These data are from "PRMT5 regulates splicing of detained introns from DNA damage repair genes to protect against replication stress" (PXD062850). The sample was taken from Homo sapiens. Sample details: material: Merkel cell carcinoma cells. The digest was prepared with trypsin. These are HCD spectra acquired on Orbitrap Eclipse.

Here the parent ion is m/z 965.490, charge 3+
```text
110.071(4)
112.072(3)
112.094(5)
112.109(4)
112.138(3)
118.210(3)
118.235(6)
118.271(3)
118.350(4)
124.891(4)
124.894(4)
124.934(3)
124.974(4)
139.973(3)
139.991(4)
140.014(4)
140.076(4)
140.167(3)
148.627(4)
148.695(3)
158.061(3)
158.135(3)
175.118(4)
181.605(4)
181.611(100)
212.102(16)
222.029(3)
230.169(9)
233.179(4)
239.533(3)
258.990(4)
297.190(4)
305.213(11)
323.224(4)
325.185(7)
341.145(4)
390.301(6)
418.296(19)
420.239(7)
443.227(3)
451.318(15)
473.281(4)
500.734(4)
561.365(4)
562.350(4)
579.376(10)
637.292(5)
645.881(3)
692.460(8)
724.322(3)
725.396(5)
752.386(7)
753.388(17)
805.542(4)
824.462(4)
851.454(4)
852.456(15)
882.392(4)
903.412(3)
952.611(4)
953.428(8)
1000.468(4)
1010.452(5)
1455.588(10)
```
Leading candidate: [+304.2071]-DC[+57.0215]GSTGAGTDNDPNIYFLIQK[+304.2071], 0.99
Calculated mass: 2893.4413 Da; Explained intensity: 27%; Bond coverage: 12 of 20; Protein: BEN domain-containing protein 3 (BEND3, Q5T5X7); Species: Homo sapiens; Measured neutral mass: 2893.448 Da
Marked peaks:
```text
110.071(4) "?"
112.072(3) "?"
112.094(5) "?"
112.109(4) "?"
112.138(3) "?"
118.210(3) "?"
118.235(6) "?"
118.271(3) "?"
118.350(4) "?"
124.891(4) "?"
124.894(4) "?"
124.934(3) "?"
124.974(4) "?"
139.973(3) "?"
139.991(4) "?"
140.014(4) "?"
140.076(4) "?"
140.167(3) "?"
148.627(4) "?"
148.695(3) "?"
158.061(3) "?"
158.135(3) "?"
175.118(4) "?"
181.605(4) "?"
181.611(100) "?"
212.102(16) "?"
222.029(3) "?"
230.169(9) "?"
233.179(4) "?"
239.533(3) "?"
258.990(4) "?"
297.190(4) "?"
305.213(11) "whole tag"
323.224(4) "?"
325.185(7) "?"
341.145(4) "?"
390.301(6) "?"
418.296(19) "?"
420.239(7) "b1"
443.227(3) "?"
451.318(15) "y1"
473.281(4) "?"
500.734(4) "?"
561.365(4) "y2-H2O"
562.350(4) "y2-NH3"
579.376(10) "y2"
637.292(5) "b3"
645.881(3) "?"
692.460(8) "y3"
724.322(3) "b4"
725.396(5) "?"
752.386(7) "?"
753.388(17) "y18+++"
805.542(4) "y4"
824.462(4) "?"
851.454(4) "?"
852.456(15) "?"
882.392(4) "b6"
903.412(3) "?"
952.611(4) "y5"
953.428(8) "b7"
1000.468(4) "?"
1010.452(5) "b8"
1455.588(10) "b12"
```